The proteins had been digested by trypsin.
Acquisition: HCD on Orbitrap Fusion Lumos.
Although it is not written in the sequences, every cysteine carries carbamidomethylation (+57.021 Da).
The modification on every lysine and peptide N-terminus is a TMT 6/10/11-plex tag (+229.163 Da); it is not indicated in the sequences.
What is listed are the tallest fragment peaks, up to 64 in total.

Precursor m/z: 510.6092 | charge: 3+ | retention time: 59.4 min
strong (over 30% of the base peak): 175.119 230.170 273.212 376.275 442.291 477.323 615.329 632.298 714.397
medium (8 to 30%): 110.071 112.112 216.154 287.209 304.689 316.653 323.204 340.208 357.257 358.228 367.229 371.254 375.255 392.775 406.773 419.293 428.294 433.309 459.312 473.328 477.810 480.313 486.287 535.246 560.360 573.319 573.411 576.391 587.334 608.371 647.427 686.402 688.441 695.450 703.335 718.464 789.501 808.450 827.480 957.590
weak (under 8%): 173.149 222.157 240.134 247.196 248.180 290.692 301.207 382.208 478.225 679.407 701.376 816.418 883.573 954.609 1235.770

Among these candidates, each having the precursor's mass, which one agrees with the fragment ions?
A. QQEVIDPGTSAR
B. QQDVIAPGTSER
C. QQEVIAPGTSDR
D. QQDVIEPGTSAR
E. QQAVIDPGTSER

The answer is C, QQEVIAPGTSDR. b and y ions that find a matching peak: 8 for A, 3 for B, 12 for C, 3 for D and 3 for E.

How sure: secure
Peak assignments: 175.119 y1; 230.170 whole tag; 316.653 y6++; 358.228 b1; 478.225 y4; 486.287 b2; 535.246 y5; 587.334 a3; 615.329 b3; 632.298 y6; 686.402 a4; 703.335 y7; 714.397 b4; 816.418 y8; 827.480 b5